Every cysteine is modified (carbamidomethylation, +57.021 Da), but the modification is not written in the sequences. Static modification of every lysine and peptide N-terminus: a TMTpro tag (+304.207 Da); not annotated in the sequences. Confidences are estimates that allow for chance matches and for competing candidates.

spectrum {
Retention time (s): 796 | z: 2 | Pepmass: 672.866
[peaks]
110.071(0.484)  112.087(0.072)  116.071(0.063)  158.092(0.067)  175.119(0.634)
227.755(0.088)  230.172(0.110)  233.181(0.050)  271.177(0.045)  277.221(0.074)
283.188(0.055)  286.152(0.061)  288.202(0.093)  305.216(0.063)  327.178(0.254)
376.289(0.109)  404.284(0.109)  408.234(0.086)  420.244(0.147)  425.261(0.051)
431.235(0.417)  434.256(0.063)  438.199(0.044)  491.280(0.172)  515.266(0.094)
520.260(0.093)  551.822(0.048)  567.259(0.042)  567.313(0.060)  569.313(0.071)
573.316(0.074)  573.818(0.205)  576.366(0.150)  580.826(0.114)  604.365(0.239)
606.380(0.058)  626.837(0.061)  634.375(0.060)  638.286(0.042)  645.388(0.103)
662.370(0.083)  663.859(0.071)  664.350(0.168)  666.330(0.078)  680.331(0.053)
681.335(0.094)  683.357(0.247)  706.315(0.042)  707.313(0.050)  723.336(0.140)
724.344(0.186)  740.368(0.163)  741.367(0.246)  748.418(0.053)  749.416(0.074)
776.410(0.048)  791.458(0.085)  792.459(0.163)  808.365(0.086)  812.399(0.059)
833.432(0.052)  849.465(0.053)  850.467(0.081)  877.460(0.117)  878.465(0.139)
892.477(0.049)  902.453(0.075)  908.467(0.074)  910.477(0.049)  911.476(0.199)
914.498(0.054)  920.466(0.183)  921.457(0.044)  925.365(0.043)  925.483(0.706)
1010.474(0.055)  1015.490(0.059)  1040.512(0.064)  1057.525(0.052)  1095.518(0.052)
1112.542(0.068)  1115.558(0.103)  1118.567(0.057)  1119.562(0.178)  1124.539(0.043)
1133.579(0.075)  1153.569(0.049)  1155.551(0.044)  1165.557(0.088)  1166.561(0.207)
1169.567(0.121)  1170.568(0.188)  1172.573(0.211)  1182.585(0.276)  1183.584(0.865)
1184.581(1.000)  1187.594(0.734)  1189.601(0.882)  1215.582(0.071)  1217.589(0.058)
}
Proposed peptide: DLENGSHIR, 0.99
Elemental formula: C50[13C]7H94N16[15N]2O19 | Calculated monoisotopic mass: 1343.7118 Da | Intensity explained: 27% | Bond coverage: 8 of 8 | Measured neutral mass: 1343.717 Da | Order not shown by the fragments: none
Peak assignments:
925.483,y8
175.119,y1
110.071,Imm-H
683.357,y6
920.466,b6
664.350,precursor-NH3++
420.244,b1
288.202,y2
520.260,b7-H2O++
408.234,y3-NH3
662.370,b3
666.330,y6-NH3
902.453,b6-H2O
112.087,Imm-R-NH3
569.313,y5
663.859,precursor-H2O++
158.092,y1-NH3
305.216,tag ion
634.375,a3
812.399,y7
748.418,a4
833.432,b5
1057.525,b7
425.261,y3
1153.569,b8-NH3
776.410,b4
271.177,y2-NH3

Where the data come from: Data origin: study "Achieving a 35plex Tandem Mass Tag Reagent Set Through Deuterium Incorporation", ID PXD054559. Sampled organism(s): Homo sapiens. The sample: material: cells. Protease: trypsin. Fragmentation type: HCD.